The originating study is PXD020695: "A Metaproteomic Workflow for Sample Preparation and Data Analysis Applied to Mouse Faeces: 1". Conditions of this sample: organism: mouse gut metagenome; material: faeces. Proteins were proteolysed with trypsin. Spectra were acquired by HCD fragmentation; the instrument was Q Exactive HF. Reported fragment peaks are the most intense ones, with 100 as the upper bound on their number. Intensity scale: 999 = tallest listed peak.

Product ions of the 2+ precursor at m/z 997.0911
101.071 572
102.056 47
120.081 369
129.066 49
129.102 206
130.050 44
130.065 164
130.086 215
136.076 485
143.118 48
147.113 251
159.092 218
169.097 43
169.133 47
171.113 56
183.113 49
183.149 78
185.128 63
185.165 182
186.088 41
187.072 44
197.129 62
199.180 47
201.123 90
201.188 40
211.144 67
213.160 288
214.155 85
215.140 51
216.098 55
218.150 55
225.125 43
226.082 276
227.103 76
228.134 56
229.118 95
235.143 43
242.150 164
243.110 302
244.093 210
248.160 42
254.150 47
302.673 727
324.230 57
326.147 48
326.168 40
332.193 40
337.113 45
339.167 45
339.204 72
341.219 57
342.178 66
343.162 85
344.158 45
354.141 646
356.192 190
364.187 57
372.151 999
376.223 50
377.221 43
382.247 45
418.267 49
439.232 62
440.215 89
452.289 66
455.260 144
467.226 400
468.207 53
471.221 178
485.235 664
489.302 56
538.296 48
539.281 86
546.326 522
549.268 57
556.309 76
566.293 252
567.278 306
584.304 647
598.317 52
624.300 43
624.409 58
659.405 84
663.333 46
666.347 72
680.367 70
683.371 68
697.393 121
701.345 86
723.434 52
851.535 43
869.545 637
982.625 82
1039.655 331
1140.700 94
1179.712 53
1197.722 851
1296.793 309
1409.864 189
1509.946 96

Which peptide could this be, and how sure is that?
ENQIVIVGTGLPLIGASLAK
Confidence: secure, 99%
Other possibilities: none in contention

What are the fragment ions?
imm. Q = 101.071; a1 = 102.056; int(GA) = 129.066; y1-H2O = 129.102; y1-NH3 = 130.086; int(GL-CO) = 143.118; y1 = 147.113; int(GL) = 171.113; int(LP-CO) = 183.149; int(LA) = 185.128; int(IV-CO) = 185.165; y2-NH3 = 201.123; int(LP) = 211.144; int(IV) = 213.160; int(QI-CO) = 214.155; a2 = 216.098; y2 = 218.150; b2-H2O = 226.082; int(QI) = 242.150; int(NQ) = 243.110; b2 = 244.093; int(LPL) = 324.230; int(QIV) = 341.219; a3 = 344.158; b3-H2O = 354.141; int(NQI) = 356.192; b3 = 372.151; y4 = 418.267; int(PLIGA) = 452.289; int(NQIV) = 455.260; b4-H2O = 467.226; b4-NH3 = 468.207; b4 = 485.235; y5 = 489.302; y6 = 546.326; a5 = 556.309; b5-H2O = 566.293; b5-NH3 = 567.278; b5 = 584.304; y7 = 659.405; b6-NH3 = 680.367; b6 = 697.393; y9-H2O = 851.535; y9 = 869.545; y10 = 982.625; y11 = 1039.655; y12 = 1140.700; y13-H2O = 1179.712; y13 = 1197.722; y14 = 1296.793; y15 = 1409.864

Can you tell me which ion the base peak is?
The identity of the m/z 372.151 peak is b3: the first 3 residues (ENQ), charge 1+.

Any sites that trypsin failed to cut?
Zero.

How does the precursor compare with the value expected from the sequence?
The theoretical m/z is 997.0882, which gives an error of +2.9 ppm.

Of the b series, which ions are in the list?
b2, b3, b4, b5 and b6.